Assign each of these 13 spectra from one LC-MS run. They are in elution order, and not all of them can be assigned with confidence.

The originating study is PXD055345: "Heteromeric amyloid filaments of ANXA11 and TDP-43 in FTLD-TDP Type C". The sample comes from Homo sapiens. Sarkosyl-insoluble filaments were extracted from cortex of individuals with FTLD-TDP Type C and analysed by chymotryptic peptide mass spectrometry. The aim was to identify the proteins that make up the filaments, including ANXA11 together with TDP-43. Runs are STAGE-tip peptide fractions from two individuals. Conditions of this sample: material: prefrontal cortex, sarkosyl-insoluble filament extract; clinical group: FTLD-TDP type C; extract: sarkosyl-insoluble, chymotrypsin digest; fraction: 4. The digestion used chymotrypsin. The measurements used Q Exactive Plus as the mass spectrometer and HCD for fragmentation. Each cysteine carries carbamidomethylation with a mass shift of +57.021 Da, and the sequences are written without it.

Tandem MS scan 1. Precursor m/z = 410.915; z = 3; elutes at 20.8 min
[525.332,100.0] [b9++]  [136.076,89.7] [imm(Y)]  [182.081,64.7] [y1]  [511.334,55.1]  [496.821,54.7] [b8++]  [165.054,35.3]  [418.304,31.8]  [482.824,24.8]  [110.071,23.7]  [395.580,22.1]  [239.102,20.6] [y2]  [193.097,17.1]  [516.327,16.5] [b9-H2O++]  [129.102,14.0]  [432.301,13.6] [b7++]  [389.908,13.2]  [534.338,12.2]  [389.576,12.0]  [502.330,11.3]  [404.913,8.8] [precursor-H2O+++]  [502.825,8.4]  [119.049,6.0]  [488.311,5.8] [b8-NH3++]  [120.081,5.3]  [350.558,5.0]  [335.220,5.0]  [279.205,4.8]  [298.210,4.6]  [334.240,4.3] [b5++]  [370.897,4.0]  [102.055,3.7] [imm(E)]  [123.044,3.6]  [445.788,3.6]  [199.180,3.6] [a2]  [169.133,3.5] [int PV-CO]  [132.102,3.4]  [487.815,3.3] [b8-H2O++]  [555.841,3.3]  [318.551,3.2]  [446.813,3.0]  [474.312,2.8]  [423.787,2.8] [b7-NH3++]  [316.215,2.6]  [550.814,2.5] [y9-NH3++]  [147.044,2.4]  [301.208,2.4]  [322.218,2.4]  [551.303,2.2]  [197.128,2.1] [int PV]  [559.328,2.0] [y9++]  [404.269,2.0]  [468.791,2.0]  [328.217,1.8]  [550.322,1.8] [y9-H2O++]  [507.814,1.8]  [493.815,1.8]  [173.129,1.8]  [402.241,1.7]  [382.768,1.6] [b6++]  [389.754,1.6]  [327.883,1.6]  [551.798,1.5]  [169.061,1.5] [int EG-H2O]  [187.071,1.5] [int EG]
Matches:
1. ILRRKPVEGY 95%
Calculated mass: 1229.7244 Da
Matched intensity: 53%
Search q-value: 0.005
Order not fixed by the main ion series: L2-K5

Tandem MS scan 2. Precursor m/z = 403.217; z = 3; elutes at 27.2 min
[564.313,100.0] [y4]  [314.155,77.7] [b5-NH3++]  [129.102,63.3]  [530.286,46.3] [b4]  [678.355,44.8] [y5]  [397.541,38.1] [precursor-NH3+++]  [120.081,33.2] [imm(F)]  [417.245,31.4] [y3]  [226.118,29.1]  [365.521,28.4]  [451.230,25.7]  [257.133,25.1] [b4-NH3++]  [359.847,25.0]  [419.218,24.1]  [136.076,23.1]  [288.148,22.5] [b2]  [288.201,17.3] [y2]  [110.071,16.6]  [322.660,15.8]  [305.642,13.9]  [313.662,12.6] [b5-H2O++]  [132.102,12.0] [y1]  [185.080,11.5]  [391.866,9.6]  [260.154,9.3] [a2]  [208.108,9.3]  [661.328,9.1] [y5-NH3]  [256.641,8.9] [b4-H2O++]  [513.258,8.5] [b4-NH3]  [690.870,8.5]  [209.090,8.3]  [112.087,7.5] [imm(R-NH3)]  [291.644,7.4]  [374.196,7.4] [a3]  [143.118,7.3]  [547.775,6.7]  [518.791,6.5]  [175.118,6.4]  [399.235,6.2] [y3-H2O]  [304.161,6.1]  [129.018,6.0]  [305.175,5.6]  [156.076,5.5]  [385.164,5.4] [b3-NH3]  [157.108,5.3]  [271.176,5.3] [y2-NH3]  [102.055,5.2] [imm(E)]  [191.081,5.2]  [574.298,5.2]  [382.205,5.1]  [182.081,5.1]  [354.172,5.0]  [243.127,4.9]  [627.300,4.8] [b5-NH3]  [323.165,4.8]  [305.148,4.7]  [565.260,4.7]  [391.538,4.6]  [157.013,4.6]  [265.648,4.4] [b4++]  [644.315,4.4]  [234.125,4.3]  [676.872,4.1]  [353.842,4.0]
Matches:
1. RMNKNFERL 98%
Calculated mass: 1206.6292 Da
Matched intensity: 55%
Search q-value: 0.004
Order not fixed by the main ion series: R1-M2, N3-K4

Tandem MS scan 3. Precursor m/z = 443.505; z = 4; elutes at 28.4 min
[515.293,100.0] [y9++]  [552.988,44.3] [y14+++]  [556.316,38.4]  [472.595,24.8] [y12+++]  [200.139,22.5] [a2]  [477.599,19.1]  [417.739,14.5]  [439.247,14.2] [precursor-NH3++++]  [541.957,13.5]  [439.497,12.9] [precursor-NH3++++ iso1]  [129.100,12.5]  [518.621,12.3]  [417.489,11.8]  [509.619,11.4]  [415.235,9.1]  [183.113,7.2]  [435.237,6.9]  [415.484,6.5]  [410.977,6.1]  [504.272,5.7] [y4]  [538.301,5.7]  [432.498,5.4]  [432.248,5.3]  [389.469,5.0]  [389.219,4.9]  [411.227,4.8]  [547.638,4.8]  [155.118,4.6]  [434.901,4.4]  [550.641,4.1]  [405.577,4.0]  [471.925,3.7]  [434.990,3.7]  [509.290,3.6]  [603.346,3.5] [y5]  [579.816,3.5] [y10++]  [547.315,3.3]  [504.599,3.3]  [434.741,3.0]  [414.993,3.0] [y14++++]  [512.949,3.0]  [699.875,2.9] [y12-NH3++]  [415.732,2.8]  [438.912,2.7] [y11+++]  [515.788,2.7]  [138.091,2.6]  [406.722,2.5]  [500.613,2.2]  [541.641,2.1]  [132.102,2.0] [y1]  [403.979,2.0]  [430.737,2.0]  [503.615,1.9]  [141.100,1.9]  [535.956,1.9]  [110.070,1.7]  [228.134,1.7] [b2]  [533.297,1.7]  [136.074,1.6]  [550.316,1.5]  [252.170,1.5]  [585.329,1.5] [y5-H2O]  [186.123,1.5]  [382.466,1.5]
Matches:
1. NLKTREGNVRVSREL 95%
Calculated mass: 1769.9860 Da
Matched intensity: 47%
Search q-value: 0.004
Order not fixed by the main ion series: G7-R10, S12-E14

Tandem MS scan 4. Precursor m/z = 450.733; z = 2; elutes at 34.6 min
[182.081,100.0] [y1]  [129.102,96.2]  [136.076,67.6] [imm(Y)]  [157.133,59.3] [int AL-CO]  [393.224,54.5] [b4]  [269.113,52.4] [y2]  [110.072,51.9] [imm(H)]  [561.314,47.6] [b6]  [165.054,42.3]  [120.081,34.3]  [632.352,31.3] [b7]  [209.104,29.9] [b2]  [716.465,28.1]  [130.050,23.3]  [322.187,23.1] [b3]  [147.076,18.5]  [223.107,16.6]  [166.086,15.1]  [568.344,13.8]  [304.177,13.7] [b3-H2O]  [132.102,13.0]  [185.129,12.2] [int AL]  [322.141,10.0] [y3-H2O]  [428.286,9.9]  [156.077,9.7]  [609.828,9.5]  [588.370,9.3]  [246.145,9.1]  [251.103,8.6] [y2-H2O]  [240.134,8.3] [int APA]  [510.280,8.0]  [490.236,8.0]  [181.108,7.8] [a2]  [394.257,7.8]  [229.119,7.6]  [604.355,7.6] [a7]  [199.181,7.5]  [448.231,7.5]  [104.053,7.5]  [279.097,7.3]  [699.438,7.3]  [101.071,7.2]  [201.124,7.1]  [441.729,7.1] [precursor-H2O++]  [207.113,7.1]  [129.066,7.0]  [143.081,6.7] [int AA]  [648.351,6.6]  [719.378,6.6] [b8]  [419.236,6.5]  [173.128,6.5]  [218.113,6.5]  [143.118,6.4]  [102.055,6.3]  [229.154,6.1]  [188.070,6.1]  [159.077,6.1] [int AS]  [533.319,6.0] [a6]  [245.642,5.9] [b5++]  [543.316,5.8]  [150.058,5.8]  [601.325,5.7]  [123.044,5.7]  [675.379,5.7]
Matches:
1. HALAPAASY 98%
Calculated mass: 899.4501 Da
Matched intensity: 54%
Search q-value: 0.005
Order not fixed by the main ion series: H1-A2

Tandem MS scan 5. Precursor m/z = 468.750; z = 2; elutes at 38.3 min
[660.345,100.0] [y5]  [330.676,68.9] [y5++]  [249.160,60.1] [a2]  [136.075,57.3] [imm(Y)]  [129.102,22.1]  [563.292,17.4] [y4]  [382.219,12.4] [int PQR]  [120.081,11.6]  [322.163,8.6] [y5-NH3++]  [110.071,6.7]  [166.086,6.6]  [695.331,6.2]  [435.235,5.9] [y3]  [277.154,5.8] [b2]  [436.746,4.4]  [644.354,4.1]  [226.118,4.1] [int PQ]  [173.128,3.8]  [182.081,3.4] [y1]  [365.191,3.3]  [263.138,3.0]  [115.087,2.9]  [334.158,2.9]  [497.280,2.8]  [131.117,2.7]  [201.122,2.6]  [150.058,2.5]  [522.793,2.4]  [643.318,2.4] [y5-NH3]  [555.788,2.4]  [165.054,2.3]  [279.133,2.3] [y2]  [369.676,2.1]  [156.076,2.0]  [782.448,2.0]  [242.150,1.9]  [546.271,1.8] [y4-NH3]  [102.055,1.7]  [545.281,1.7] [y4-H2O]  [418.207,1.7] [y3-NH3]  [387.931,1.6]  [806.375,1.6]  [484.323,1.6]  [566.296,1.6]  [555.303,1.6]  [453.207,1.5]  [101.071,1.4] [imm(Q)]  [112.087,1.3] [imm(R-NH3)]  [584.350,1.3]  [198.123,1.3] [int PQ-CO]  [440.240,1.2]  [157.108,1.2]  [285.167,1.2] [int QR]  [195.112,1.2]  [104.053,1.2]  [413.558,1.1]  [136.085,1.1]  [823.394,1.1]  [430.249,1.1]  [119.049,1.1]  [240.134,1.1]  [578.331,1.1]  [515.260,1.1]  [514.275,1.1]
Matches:
1. YIPQRPY 90%
Calculated mass: 935.4865 Da
Matched intensity: 73%
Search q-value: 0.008
Order not fixed by the main ion series: Y1-I2

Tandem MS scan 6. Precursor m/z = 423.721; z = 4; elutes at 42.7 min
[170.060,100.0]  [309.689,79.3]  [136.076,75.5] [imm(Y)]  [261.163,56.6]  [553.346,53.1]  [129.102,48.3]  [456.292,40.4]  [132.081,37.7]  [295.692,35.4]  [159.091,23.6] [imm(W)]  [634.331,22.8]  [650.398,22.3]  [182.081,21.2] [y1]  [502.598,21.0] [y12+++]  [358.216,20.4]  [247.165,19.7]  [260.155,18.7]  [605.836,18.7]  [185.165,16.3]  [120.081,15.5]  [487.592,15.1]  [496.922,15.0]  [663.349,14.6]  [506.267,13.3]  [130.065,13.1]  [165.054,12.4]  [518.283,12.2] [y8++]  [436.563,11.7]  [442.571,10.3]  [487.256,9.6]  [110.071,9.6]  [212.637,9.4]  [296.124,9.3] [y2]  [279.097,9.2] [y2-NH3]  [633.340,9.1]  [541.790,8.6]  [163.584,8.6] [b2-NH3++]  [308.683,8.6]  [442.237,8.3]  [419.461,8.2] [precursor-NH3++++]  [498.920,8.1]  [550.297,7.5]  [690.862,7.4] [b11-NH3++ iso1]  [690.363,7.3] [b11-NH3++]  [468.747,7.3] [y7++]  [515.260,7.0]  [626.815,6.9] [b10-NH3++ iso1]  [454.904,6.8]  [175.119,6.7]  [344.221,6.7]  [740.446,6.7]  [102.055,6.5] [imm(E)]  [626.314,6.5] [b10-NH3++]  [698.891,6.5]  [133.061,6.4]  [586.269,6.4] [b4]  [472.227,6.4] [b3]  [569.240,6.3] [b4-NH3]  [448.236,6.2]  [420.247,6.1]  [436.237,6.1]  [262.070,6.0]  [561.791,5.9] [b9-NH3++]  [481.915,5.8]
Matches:
1. WRENAVRLNEKNY 98%
Calculated mass: 1690.8540 Da
Matched intensity: 23%
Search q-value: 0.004
Order not fixed by the main ion series: R2-E3, R7-K11

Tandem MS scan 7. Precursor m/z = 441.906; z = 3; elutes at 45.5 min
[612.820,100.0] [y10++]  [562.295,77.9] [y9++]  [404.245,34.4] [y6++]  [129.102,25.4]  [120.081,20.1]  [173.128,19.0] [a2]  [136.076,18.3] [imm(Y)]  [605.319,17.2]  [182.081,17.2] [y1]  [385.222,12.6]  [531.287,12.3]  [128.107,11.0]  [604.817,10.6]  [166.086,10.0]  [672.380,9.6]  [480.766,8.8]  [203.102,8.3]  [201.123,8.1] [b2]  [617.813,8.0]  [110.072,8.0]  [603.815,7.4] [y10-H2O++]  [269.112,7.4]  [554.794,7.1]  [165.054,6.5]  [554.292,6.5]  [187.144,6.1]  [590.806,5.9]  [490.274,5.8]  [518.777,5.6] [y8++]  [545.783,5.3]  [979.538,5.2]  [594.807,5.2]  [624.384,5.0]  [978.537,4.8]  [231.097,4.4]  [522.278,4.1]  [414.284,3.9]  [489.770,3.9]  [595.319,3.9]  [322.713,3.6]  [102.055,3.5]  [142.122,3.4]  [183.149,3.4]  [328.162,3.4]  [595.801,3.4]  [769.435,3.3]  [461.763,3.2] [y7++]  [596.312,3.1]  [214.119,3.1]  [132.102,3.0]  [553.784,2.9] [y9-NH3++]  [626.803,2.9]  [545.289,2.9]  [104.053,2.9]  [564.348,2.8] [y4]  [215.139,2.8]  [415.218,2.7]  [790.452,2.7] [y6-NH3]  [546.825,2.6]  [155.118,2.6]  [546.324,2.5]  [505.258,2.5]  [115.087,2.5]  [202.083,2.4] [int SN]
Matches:
1. VTSNDSRIRLY 99%
Calculated mass: 1322.6943 Da
Matched intensity: 49%
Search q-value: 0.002
Order not fixed by the main ion series: S6-R7, I8-L10

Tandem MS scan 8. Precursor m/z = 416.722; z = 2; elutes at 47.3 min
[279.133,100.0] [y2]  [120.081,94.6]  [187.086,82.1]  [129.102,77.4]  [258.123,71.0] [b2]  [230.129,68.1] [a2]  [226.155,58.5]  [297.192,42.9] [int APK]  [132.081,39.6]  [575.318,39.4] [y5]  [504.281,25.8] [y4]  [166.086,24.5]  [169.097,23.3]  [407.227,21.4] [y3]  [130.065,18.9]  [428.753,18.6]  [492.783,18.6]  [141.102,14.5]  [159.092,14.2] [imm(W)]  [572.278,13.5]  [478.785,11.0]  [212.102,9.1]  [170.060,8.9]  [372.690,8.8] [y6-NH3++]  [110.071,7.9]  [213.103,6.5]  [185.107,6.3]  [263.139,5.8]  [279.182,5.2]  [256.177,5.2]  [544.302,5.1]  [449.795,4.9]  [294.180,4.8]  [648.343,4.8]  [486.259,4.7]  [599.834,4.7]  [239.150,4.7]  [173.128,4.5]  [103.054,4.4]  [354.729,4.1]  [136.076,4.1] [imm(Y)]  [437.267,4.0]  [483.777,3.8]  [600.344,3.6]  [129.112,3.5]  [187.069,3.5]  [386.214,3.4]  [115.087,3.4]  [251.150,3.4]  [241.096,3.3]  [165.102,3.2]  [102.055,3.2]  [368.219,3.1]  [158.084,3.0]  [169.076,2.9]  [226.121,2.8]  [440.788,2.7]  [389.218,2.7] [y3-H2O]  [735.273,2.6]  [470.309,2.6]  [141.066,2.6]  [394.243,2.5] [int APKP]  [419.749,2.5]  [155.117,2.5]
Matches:
1. AWAPKPY 80%
2. other 20%

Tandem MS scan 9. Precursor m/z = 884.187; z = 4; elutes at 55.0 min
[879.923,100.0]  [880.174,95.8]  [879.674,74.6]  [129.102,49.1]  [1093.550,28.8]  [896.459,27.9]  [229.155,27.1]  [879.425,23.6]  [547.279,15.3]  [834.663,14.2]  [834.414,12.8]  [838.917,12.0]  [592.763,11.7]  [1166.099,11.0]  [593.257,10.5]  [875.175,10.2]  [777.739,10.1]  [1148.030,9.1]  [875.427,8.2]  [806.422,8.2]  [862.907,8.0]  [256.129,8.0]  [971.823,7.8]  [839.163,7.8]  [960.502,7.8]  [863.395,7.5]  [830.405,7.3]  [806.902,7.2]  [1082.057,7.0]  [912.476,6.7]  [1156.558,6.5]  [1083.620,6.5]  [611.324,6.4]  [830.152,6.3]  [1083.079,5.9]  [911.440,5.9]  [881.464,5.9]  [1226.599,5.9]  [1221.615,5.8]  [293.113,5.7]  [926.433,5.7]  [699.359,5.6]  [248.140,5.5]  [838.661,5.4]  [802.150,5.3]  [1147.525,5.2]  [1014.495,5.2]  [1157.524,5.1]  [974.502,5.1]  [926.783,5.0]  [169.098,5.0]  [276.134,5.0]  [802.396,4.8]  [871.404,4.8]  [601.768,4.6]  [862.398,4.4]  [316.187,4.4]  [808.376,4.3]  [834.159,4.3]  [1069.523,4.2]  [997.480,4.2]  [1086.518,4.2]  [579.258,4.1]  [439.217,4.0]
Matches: unassigned

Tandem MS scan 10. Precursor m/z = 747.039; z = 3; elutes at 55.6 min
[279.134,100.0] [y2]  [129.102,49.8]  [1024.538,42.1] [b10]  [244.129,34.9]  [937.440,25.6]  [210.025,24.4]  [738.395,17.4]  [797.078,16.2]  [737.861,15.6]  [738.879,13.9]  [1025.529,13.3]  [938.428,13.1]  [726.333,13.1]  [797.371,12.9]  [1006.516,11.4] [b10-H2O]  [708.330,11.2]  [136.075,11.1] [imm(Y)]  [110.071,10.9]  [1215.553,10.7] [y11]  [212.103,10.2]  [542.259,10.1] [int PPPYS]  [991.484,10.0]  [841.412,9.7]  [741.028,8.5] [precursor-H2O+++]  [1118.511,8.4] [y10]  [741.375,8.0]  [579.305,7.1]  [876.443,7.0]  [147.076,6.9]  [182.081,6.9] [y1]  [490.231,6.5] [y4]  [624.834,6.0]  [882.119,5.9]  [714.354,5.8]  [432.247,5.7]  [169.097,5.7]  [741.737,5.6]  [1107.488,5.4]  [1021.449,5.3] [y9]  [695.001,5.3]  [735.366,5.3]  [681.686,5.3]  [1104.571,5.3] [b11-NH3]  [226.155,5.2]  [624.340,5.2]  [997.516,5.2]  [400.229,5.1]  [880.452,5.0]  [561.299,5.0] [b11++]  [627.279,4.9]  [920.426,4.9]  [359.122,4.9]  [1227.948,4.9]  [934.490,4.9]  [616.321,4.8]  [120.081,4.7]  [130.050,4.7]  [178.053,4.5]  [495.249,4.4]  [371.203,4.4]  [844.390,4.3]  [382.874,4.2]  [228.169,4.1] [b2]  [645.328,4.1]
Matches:
1. KVPPTQSNTAPPPYSPSPNPY 90%
Calculated mass: 2238.0957 Da
Matched intensity: 33%
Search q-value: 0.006
Order not fixed by the main ion series: K1-V2, P3-A10, P13-S17, P18-N19

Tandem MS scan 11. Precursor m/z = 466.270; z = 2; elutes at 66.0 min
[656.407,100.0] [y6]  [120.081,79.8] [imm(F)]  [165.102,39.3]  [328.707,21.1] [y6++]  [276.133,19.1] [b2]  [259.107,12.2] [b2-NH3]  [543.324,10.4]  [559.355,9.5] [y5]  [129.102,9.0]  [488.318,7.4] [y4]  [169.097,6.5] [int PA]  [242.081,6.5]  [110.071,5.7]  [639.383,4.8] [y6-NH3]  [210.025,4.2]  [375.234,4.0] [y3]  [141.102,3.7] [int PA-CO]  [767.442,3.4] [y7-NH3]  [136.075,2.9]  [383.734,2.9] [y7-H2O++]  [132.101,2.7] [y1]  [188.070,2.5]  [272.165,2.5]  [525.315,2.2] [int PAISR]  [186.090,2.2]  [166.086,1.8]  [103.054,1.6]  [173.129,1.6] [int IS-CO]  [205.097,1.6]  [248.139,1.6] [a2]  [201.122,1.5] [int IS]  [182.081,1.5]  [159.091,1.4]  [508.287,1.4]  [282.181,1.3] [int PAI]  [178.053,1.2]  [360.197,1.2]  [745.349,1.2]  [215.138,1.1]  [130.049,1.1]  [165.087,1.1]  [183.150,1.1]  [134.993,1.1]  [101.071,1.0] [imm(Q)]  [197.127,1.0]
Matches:
1. FQPAISRL 95%
Calculated mass: 930.5287 Da
Matched intensity: 73%
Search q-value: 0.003
Order not fixed by the main ion series: F1-Q2, S6-R7

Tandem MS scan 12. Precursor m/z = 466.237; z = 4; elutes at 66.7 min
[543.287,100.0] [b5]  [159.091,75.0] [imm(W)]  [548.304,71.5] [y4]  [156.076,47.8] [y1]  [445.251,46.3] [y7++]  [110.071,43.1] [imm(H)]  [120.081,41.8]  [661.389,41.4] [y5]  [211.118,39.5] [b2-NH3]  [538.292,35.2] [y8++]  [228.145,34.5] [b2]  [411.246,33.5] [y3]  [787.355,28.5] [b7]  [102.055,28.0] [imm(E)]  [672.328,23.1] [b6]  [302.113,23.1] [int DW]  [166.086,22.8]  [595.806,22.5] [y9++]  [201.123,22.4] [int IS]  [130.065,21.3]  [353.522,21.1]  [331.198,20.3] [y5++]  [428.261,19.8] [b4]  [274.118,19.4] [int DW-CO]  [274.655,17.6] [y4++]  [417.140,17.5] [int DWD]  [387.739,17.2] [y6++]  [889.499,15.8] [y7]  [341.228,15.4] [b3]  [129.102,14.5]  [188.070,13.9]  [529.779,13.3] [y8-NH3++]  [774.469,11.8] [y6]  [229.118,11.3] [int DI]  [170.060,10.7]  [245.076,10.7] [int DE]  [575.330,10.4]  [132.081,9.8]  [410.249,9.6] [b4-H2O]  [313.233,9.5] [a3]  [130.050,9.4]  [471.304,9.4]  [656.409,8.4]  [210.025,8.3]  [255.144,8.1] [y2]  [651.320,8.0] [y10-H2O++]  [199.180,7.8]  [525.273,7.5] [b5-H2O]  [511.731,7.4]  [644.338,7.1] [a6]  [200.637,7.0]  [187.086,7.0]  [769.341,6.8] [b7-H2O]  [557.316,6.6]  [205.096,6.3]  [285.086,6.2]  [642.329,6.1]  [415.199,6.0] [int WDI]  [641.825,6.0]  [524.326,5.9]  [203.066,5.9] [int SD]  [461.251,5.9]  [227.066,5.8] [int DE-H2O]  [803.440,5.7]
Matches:
1. ARISDEDWDIIHRVH 90%
Calculated mass: 1860.9231 Da
Matched intensity: 78%
Order not fixed by the main ion series: A1-R2

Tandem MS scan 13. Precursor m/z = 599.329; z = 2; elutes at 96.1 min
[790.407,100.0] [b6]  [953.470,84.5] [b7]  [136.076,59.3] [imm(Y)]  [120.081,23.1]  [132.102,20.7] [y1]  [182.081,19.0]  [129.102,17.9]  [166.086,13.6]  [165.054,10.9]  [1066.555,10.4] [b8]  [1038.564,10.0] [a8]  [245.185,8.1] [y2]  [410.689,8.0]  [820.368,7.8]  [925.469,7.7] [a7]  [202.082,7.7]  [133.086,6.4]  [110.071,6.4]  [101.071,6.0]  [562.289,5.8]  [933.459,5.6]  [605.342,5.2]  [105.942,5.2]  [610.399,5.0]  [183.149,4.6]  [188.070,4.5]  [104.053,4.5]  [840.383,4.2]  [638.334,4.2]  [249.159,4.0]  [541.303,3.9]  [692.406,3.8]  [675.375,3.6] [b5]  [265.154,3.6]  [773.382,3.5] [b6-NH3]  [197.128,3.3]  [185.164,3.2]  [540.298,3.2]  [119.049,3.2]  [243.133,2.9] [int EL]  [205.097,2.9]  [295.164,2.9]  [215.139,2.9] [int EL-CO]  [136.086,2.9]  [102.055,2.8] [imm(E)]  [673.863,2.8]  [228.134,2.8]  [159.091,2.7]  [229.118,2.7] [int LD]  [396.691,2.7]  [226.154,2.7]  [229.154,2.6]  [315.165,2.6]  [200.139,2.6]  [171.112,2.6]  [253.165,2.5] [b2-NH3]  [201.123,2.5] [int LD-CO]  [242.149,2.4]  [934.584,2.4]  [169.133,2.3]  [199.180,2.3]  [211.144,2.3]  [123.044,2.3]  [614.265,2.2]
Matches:
1. IRYELDYIL 95%
Calculated mass: 1196.6441 Da
Matched intensity: 56%
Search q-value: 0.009
Order not fixed by the main ion series: I1-L5